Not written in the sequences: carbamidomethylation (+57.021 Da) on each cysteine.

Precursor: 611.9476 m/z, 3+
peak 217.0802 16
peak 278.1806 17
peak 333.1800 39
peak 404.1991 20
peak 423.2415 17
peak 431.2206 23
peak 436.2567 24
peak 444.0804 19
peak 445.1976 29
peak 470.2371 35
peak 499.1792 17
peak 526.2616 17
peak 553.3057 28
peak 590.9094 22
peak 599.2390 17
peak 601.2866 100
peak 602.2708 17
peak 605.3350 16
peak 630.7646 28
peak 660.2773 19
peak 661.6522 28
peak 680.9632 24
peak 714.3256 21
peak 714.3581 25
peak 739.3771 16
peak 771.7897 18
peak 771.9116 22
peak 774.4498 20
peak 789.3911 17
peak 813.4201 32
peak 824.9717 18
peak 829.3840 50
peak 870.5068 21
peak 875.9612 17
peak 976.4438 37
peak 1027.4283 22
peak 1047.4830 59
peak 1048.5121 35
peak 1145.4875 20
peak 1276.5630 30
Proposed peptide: SLDEINDAFDLMHEGK (prob. 99%)
Mods: none
Monoisotopic mass: 1832.8251 Da
Error: -2.2 ppm
Source protein: S-(hydroxymethyl)glutathione dehydrogenase (frmA, Q8X5J4)
Organism: Escherichia coli
Measured neutral mass: 1832.821 Da
Order taken from the database: S1-E4, N6-D7, E14-K16
Assignments: y(3) (333.1800), b(4) (445.1976), y(4) (470.2371), y(5) (601.2866), y(6) (714.3581), y(7) (829.3840), y(8) (976.4438), y(9) (1047.4830), y(10)-NH3 (1145.4875), y(11) (1276.5630)

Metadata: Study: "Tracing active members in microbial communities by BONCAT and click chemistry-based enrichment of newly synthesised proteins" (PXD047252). The study's record names Saccharomyces cerevisiae and Escherichia coli str. K-12 substr. W3110. Sample details: extract: newly synthesised protein eluate (amino acid-blocked streptavidin beads). Enzyme: trypsin. Instrument = Bruker Daltonics timsTOF series.